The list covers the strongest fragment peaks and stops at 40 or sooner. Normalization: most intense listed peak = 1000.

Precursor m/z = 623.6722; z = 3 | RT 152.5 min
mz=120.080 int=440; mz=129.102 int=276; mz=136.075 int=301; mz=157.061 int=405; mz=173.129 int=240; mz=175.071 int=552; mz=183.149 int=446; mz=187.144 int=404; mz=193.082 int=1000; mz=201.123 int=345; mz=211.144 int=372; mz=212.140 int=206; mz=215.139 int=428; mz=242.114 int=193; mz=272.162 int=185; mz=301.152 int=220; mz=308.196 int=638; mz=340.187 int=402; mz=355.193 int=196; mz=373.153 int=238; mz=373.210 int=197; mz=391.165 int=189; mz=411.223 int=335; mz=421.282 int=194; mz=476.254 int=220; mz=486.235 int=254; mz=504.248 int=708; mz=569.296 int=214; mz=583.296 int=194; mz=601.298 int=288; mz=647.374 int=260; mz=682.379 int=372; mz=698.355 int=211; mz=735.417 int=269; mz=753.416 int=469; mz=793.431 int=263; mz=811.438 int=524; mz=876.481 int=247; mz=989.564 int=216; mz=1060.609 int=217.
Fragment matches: {"193.082": "y2 +SS", "215.139": "b2 +IT", "272.162": "b3 +G", "373.210": "b4 +T", "504.248": "b5 +M", "601.298": "b6 +P", "698.355": "b7 +P", "811.438": "b8 +L", "175.071": "y2-H2O", "486.235": "b5-H2O", "583.296": "b6-H2O", "793.431": "b8-H2O", "187.144": "a2", "476.254": "a5", "173.129": "LS-CO internal", "183.149": "PL-CO internal", "201.123": "LS internal", "211.144": "PL internal", "308.196": "PPL internal", "340.187": "PLE internal", "391.165": "TGTM internal", "411.223": "PLEA internal", "421.282": "PLPL internal", "569.296": "PLEATG internal", "647.374": "PPLPLE internal"}
ID: ITGTMPPLPLEATGLALSS 90%
Mods: none
Theoretical neutral mass: 1867.9965 Da
Bond coverage: 8 of 18
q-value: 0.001
Source protein: Monocyte differentiation antigen CD14 (CD14, P08571)
Precursor neutral mass: 1867.995 Da
Order not fixed by the main ion series: I1-T2, P9-L17

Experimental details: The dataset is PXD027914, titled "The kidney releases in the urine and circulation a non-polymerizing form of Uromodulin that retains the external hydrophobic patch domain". This sample is of Homo sapiens origin. The sample: material: urine; method: Orbitrap Exploris 480, FAIMS 3 compensation voltages, 180 min gradient. Proteins were proteolysed with trypsin. The method of fragmentation was HCD.